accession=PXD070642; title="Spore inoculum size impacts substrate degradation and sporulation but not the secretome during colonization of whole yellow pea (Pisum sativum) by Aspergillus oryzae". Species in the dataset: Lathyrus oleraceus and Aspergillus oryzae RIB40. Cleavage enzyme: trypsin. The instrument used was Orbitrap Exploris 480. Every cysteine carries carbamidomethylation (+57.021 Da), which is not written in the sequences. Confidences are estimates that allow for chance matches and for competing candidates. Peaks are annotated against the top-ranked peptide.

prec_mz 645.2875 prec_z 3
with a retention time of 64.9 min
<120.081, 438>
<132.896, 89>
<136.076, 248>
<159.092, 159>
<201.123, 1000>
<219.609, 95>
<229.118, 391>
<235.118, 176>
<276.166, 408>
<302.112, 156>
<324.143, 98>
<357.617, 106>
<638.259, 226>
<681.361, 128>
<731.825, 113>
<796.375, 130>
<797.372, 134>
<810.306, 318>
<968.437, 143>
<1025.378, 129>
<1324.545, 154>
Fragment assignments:
m/z 276.166: y2 +TR
m/z 638.259: y5 +SCD
m/z 810.306: y7 +GD
m/z 1025.378: y9 +SQ
m/z 1324.545: y11 +WI
m/z 229.118: b2 +DL
m/z 796.375: b6
m/z 201.123: a2
m/z 235.118: internal PH
m/z 324.143: internal HW
m/z 120.081: imm F
m/z 159.092: imm W
m/z 797.372: b6 isotope
Top hit: DLFPHWISQGDSCDTR 0.90
Elemental formula: C83H120N24O28S
Calculated monoisotopic mass: 1932.8425 Da
Matched intensity: 78%
Bonds covered: 7 of 15
Protein match: DNA, SC012 (AO090012000695, Q2UC87)
Residues: 369-384
Species: Aspergillus oryzae
Residues the ladder does not order: D1-L2, F3-H5, S8-Q9, G10-D11, S12-D14, T15-R16